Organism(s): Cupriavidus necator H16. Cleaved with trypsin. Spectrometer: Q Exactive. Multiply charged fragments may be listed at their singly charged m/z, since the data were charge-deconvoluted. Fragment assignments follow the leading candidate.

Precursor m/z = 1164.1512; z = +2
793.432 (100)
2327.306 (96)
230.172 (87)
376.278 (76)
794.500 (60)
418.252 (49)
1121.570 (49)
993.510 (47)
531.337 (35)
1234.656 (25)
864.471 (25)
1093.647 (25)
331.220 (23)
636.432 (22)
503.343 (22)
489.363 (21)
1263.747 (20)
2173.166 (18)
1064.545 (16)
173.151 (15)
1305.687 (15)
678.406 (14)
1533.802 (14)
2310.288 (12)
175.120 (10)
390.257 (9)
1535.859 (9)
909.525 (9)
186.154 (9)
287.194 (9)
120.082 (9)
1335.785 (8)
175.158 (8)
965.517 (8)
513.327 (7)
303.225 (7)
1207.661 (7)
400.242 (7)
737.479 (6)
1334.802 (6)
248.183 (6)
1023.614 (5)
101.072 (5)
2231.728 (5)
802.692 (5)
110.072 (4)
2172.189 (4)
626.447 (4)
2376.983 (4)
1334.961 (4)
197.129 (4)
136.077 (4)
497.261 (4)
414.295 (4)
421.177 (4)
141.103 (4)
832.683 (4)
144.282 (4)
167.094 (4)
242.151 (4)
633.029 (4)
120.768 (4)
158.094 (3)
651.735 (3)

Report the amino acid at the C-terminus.
K, that is, lysine.

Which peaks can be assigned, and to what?
- 376.278: y1+
- 489.363: y2+
- 636.432: y3+
- 737.479: y4+
- 794.500: y5+
- 909.525: y6+
- 1093.647: y8+
- 1263.747: y10+
- 1334.802: y11+
- 331.220: b1+
- 418.252: b2+
- 531.337: b3+
- 678.406: b4+
- 793.432: b5+
- 864.471: b6+
- 993.510: b7+
- 1064.545: b8+
- 1121.570: b9+
- 1234.656: b10+
- 1305.687: b11+
- 1533.802: b13+
- 400.242: b2-H2O+
- 513.327: b3-H2O+
- 303.225: a1+
- 390.257: a2+
- 503.343: a3+
- 965.517: a7+
- 2327.306: precursor+
- 242.151: int(AGI)
- 120.082: immonium F
- 230.172: intact tag

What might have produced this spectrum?
[+229.1629]-TSIFDAEAGIALDGTFIK[+229.1629]
Conf.: 99%

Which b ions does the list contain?
b1, b2, b3, b4, b5, b6, b7, b8, b9, b10, b11 and b13.

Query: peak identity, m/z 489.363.
Identity of m/z 489.363: y2+ - the last 2 residues (IK), charge 1+.

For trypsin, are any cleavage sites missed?
No.